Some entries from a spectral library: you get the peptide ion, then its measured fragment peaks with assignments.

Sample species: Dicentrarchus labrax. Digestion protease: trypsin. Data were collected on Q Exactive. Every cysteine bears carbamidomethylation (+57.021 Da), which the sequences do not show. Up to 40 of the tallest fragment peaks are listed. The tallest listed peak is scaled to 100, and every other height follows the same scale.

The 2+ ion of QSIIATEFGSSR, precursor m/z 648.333
101.072 22 a1
110.072 12
120.081 49 F immonium
129.102 23
130.086 14
136.076 35
147.113 22
170.092 11
175.119 16 y1
188.103 14 a2
198.087 33 b2-H2O
199.071 11 b2-NH3
216.098 23 b2
233.164 12
234.145 25
246.124 19
247.108 45
249.123 14
264.134 17
275.103 21
293.161 11
305.182 19
311.171 50 b3-H2O
329.181 33 b3
390.128 13
397.244 17
406.204 15 y4
406.230 13
425.239 10 b4-NH3
553.266 30
638.794 13
639.328 16 precursor-H2O++
654.345 36
682.315 22 y6
783.361 53 y7
836.388 13 y8-H2O
854.400 100 y8
967.483 54 y9
1003.471 11
1080.571 21 y10
Certainty: secure, 99%

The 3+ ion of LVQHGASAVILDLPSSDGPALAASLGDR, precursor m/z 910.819
227.176 6 internal IL
229.118 7 internal LD
235.119 9
242.113 8
253.129 18
260.124 7
342.202 21 internal ILD
345.213 7
347.167 11 y3
387.151 20 internal PSSD
432.241 10 b9++
444.173 7 internal PSSDG
460.251 6 y4
478.277 7 b4
488.782 7 b10++
535.299 7 b5
547.284 16 y5
606.335 12 b6
618.320 26 y6
689.358 47 y7
693.368 8 b7
707.351 26 y15++
746.394 13 b8-H2O
764.404 29 b8
802.441 18 y8
863.473 92 b9
873.479 7 y9
970.531 31 y10
976.557 47 b10
1027.552 65 y11
1089.642 12 b11
1142.584 17 y12
1204.669 58 b12
1229.613 17 y13
1316.642 16 y14
1317.769 28
1368.617 11
1395.688 12 y15-H2O
1413.696 100 y15
1641.808 7 y17
Certainty: secure, 99%

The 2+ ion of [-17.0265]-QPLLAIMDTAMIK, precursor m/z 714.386
101.786 12
105.558 11
110.071 12
120.081 15
129.102 31 y1-H2O
130.086 15 y1-NH3
130.541 12
151.605 12
151.801 13
159.091 13
181.059 14
187.144 27
199.181 25 internal LL-CO
209.091 14 b2
227.175 19 internal LL
260.197 13 y2
283.351 14
294.180 50 a3
334.545 13
343.706 14
407.265 99 a4
419.158 22 internal MDTA
435.259 100 b4
442.722 15
462.274 15 y4
506.296 42 b5
532.242 27
550.196 15
563.320 17 y5
678.348 38 y6
747.528 15
786.087 13
787.087 24
809.383 61 y7
878.435 14
922.468 54 y8
982.187 15
993.505 42 y9
1179.543 15
Certainty: secure, 99%

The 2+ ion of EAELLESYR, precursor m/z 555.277
84.045 14 E-H2O immonium
84.081 10
86.097 100 L/I immonium
102.055 27 a1
110.072 7
120.081 22
129.102 6
130.050 6
136.076 13 Y immonium
143.118 15
147.113 6
155.081 20
171.113 14
173.092 20 a2
175.119 13 y1
183.076 21 b2-H2O
185.165 7
187.108 25
197.128 6
199.180 5
201.087 18 b2
201.123 13
215.103 13
215.139 5 internal EL-CO
229.118 8
243.134 10 internal EL
284.124 7
312.119 15 b3-H2O
328.186 6
330.129 13 b3
361.219 6
379.197 6
397.207 7
425.215 31 y3
536.246 7 y4-H2O
667.340 45 y5
762.415 6 y6-H2O
780.424 19 y6
815.405 9
909.469 11 y7
Certainty: secure, 99%

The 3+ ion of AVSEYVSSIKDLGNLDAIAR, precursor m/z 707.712
147.113 21
171.113 72 b2
173.128 19 internal SI-CO
175.119 71 y1
185.129 20 internal AI
189.087 33 internal SE-CO
201.124 24 internal SI
214.119 20
217.082 56 internal SE
235.144 35 internal YV-CO
240.134 24 b3-H2O
246.156 35 y2
258.091 23
258.145 25 b3
263.139 17 internal YV
359.241 31 y3
380.145 60 internal SEY
430.277 73 y4
545.305 48 y5
572.353 42
593.335 18 y11++
643.392 29
658.388 22 y6
676.326 26
736.906 36 y14++
757.433 57
772.433 21 y7
786.438 19 y15++
829.453 88 y8
867.975 20 y16++
869.449 18
886.477 51
911.567 26
942.539 57 y9
957.513 52
976.009 46 y18++
1057.564 100 y10
1185.660 59 y11
1385.774 18 y13
1472.813 28 y14
Certainty: secure, 99%